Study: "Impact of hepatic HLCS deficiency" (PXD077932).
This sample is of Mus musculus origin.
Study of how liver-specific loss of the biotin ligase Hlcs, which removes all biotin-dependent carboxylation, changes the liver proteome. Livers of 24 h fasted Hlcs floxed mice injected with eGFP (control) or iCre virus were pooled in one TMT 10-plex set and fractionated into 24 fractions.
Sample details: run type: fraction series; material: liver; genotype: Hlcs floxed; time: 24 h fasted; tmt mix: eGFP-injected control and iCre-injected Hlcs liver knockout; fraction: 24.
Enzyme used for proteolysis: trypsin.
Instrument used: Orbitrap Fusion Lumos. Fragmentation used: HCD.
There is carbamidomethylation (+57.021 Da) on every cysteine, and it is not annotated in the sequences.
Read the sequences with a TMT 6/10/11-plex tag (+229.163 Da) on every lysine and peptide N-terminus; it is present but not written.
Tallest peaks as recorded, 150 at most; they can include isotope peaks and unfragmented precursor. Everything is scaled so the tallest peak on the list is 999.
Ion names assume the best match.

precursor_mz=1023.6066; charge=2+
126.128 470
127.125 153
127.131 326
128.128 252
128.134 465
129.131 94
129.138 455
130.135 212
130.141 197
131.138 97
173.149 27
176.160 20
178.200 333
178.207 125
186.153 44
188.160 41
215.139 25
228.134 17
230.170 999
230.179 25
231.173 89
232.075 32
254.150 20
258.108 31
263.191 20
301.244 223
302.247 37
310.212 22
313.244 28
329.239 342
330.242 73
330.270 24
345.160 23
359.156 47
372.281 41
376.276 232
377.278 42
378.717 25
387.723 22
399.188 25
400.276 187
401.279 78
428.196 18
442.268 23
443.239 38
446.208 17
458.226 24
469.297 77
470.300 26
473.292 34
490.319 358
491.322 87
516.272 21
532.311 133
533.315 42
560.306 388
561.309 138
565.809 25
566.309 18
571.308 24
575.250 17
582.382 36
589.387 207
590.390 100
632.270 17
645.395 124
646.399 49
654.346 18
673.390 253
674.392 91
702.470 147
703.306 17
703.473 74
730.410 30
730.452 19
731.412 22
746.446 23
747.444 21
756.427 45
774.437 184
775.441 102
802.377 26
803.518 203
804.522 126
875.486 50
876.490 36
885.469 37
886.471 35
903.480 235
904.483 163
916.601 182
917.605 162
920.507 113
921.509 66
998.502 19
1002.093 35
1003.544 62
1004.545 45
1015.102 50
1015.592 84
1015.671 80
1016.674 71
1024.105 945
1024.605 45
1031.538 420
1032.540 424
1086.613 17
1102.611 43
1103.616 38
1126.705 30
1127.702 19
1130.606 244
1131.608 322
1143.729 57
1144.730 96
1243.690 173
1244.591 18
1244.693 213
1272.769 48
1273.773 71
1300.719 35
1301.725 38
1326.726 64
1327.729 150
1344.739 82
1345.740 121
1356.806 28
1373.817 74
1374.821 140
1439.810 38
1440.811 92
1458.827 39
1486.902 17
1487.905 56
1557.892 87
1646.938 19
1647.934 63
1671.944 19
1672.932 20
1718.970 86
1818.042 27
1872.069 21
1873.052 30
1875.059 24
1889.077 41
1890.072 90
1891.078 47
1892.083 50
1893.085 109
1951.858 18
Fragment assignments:
126.13  reporter
127.13  reporter
127.13  reporter
128.13  reporter
128.13  reporter
129.13  reporter
129.14  reporter
130.14  reporter
130.14  reporter
131.14  reporter
215.14  int. IT
228.13  int. QV
230.17  tag ion
231.17  tag ion M+1
232.08  int. AC
258.11  int. EQ
301.24  a1
302.25  a1 M+1
329.24  b1
330.24  b1 M+1
345.16  int. ACI
359.16  int. TEQ
372.28  a2
376.28  y1
377.28  y1 M+1
400.28  b2
401.28  b2 M+1
442.27  int. QVLT
446.21  int. ACIT
458.23  int. TEQV
473.29  y2-NH3
490.32  y2
491.32  y2 M+1
532.31  a3
533.32  a3 M+1
560.31  b3
561.31  b3 M+1
589.39  y3
590.39  y3 M+1
645.40  a4
646.40  a4 M+1
673.39  b4
674.39  b4 M+1
702.47  y4
703.47  y4 M+1
746.45  a5
747.44  a5 M+1
756.43  b5-H2O
774.44  b5
775.44  b5 M+1
803.52  y5
804.52  y5 M+1
875.49  a6
876.49  a6 M+1
885.47  b6-H2O
886.47  b6-H2O M+1
903.48  b6
904.48  b6 M+1
916.60  y6
917.61  y6 M+1
1003.54  a7
1004.55  a7 M+1
1015.67  y7
1016.67  y7 M+1
1031.54  b7
1032.54  b7 M+1
1102.61  a8
1103.62  a8 M+1
1126.71  y8-NH3
1127.70  y8-NH3 M+1
1130.61  b8
1131.61  b8 M+1
1143.73  y8
1243.69  b9
1244.69  b9 M+1
1272.77  y9
1273.77  y9 M+1
1326.73  b10-H2O
1344.74  b10
1345.74  b10 M+1
1373.82  y10
1439.81  b11-H2O
1486.90  y11
1646.94  y12
Best hit: VACITEQVLTLVNK, probability 99%
Modified residues: only the fixed ones
Chemical formula: C85[13C]8H162N20[15N]2O26S
Monoisotopic mass: 2045.1960 Da
Matched intensity: 75%
Bond coverage: 13 of 13
Protein match: Dolichyl-diphosphooligosaccharide--protein glycosyltransferase subunit 1 (Rpn1, Q91YQ5)
Location: 476-489
Organism: Mus musculus
Precursor neutral mass: 2045.199 Da
Order taken from the database: none